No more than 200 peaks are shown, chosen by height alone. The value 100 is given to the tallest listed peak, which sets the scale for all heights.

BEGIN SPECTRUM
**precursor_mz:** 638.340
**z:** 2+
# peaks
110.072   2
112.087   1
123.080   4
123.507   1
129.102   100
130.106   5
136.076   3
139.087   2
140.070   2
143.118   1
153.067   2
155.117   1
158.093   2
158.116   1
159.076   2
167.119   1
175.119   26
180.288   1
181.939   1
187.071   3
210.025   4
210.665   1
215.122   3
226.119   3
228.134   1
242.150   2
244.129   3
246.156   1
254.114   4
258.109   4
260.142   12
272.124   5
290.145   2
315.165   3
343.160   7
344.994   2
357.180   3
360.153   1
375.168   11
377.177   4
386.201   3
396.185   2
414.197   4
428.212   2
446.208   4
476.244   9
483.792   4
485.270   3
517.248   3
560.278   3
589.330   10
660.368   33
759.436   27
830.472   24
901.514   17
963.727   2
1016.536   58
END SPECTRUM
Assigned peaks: 175.119 is y1+ +R, 290.145 is y2+ +D, 377.177 is y3+ +S, 476.244 is y4+ +V, 589.330 is y5+ +I, 660.368 is y6+ +A, 759.436 is y7+ +V, 830.472 is y8+ +A, 901.514 is y9+ +A, 1016.536 is y10+ +D, 260.142 is b2+ +MK, 375.168 is b3+ +D, 446.208 is b4+ +A, 517.248 is b5+ +A, 158.093 is y1-NH3+, 360.153 is y3-NH3+, 159.076 is internal DA-CO, 187.071 is internal DA, 242.150 is internal AAV, 244.129 is internal KD, 258.109 is internal DAA, 315.165 is internal KDA, 386.201 is internal KDAA, 112.087 is immonium R-NH3
ID: MKDAAVAIVSDR - 0.99
Modified residues: none
Molecular formula: C53H94N16O18S
Monoisotopic mass: 1274.6653 Da
Matched intensity: 59%
Bonds covered: 10 of 11
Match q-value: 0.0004
Precursor neutral mass: 1274.665 Da
Order taken from the database: M1-K2

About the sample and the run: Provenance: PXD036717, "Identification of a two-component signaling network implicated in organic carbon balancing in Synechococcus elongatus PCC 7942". The sample analysed here came from Synechococcus elongatus PCC 7942 = FACHB-805. APEX2 proximity labeling with biotin phenol and H2O2, streptavidin enrichment, SDS-PAGE, in-gel trypsin digestion; nanoLC C18 with Easy-nLC 1000, Q Exactive, top-15 DDA with HCD. Cleavage enzyme: trypsin. Mass spectrometer used: Q Exactive. Where isotope peaks gave a fragment's charge, it was converted to its singly charged m/z.